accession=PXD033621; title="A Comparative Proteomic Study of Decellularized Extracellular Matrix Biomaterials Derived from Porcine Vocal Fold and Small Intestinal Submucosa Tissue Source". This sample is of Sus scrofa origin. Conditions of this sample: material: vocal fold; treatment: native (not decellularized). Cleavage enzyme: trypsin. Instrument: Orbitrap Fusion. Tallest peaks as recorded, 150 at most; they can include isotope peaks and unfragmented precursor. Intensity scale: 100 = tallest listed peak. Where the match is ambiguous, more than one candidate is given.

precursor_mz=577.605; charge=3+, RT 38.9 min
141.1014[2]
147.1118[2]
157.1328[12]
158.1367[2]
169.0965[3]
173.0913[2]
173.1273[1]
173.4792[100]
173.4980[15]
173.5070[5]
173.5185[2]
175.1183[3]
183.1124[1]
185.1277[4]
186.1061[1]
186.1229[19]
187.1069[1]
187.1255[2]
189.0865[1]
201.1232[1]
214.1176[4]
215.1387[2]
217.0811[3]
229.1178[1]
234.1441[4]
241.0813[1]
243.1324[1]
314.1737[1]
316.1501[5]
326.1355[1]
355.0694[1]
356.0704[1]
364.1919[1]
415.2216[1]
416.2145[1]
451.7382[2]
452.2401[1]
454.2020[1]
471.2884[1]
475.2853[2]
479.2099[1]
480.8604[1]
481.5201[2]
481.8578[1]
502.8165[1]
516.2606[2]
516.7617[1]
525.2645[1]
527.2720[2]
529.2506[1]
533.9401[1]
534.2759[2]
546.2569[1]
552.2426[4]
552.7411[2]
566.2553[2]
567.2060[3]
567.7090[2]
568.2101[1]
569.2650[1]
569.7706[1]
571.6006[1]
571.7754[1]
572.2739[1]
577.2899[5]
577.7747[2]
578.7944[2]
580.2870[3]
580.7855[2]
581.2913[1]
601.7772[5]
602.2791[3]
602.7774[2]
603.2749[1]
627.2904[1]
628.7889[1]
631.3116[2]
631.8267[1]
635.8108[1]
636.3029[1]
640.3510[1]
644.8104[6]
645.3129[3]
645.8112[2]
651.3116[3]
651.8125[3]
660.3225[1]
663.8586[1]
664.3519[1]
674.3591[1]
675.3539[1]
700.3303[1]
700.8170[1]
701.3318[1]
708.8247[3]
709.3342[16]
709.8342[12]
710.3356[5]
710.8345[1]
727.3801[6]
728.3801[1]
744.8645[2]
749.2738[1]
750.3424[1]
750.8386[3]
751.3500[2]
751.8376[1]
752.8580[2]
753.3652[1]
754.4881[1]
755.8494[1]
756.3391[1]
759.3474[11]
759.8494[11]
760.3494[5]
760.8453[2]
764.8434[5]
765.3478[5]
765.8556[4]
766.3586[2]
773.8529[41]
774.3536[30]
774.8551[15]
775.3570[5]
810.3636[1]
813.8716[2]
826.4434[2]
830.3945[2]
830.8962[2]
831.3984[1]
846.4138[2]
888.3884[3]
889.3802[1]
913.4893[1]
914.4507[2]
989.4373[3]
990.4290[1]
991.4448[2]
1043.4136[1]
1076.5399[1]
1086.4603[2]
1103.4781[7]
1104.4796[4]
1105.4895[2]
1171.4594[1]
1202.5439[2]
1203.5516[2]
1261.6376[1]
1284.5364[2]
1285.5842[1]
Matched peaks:
y1 147.1118
y2 234.1441
y5 475.2853
y7 727.3801
y7 2+ 364.1919
y8 888.3884
y9 989.4373
y10 1103.4781
y10 2+ 552.2426
y11 1202.5439
y11 2+ 601.7772
y12 2+ 651.3116
y13 2+ 708.8247
y14 2+ 759.3474
b2 214.1176
y10-NH3 1086.4603
y14-H2O 2+ 750.3424
y14-NH3 2+ 750.8386
a2 186.1229
prec-H2O 3+ 571.6006
int DVV 314.1737
int VTD 316.1501
int VTDV 415.2216
a2 13C 187.1255
y10 2+ 13C 552.7411
y11 2+ 13C 602.2791
y11 2+ 13C2 602.7774
y11 2+ 13C3 603.2749
y12 2+ 13C 651.8125
y7 13C 728.3801
y14 2+ 13C 759.8494
y14 2+ 13C2 760.3494
y14 2+ 13C3 760.8453
y10 13C 1104.4796
y10 13C2 1105.4895
y11 13C 1203.5516
Best candidate: NVTDVVNTC[+58.0055]HDAGISK
ID confidence: firm
Competing matches: none found
Formula: C70H115N21O28S
Theoretical neutral mass: 1729.7941 Da
Intensity explained: 24%
Cleavages seen: 11 of 15
Order taken from the database: N1-V2, H10-D11, A12-I14